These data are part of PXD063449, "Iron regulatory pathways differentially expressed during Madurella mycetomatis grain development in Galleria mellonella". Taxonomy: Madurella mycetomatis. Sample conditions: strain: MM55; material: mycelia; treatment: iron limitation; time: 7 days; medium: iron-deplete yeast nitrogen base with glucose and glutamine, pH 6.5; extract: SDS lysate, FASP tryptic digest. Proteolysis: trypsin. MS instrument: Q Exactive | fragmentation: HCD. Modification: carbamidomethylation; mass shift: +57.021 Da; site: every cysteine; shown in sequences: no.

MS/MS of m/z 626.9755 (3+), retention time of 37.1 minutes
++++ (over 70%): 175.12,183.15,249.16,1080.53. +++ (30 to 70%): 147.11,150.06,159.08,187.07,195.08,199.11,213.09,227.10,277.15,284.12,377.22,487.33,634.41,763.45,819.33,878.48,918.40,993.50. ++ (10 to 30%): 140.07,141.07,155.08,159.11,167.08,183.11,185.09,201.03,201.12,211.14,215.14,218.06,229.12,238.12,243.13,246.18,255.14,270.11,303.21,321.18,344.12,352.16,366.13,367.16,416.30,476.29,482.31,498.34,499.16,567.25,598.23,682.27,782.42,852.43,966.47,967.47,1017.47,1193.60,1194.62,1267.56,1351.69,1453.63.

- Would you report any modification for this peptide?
  No modification to report.

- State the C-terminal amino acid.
  Residue: arginine (R).

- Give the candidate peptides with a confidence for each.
  ETAPEGTLSDDEFAIKR [near certain, 99%]

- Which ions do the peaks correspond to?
  175.12	y1
303.21	y2
416.30	y3
487.33	y4
634.41	y5
763.45	y6
878.48	y7
993.50	y8
1080.53	y9
1193.60	y10
1351.69	y12
213.09	b2-H2O
284.12	b3-H2O
567.25	b6-H2O

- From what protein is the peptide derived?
  Aromatic-L-amino-acid decarboxylase (MMYC01_203608, A0A175W9X4), residues 166 to 182.

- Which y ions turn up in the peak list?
  y1, y2, y3, y4, y5, y6, y7, y8, y9, y10 and y12.

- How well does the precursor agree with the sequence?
  With a calculated m/z of 626.9742, the error comes to +2.1 ppm.

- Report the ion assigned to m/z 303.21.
  m/z 303.21 is y2: the last 2 residues (KR), charge 1+.